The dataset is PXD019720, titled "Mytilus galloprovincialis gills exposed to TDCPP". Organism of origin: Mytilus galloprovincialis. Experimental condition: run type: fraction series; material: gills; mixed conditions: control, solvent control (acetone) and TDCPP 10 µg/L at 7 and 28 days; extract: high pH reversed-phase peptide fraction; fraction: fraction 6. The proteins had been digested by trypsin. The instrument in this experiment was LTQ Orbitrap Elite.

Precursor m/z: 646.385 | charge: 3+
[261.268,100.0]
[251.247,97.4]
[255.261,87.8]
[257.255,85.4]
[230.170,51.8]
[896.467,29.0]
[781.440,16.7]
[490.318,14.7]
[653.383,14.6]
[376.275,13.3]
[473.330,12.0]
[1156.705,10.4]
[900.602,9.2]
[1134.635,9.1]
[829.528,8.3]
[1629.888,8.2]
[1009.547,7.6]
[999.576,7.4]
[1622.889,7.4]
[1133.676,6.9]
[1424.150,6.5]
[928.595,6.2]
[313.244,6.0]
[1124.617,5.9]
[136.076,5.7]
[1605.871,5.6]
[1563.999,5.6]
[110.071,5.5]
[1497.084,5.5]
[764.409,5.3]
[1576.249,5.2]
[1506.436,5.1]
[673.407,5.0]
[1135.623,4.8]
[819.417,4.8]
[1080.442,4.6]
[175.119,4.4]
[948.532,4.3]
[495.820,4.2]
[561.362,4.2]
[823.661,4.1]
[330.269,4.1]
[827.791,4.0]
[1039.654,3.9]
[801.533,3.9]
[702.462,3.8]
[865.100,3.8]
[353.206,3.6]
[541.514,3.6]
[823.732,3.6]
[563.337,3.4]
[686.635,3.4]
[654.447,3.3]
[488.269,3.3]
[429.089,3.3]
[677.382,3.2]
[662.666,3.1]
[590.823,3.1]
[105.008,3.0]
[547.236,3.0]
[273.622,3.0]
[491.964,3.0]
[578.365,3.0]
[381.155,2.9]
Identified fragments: y1 +K(+229.16) 376.275, y2 +N 490.318, y3 +Y 653.383, y4 +Q 781.440, y5 +D 896.467, y6 +I 1009.547, b3 +(+229.16)-K(+229.16)QN 829.528, b4 +V 928.595, b6 +ID 1156.705, y4-NH3 764.409, a3 801.533, a4 900.602, imm(Y) 136.076, whole tag 230.170
Candidate: (+229.16)-K(+229.16)QNVIDQYNK(+229.16) - 99%
Molecular formula: C78[13C]12H148N19[15N]3O24
Precursor neutral mass: 1936.133 Da
Order not fixed by the main ion series: K1-N3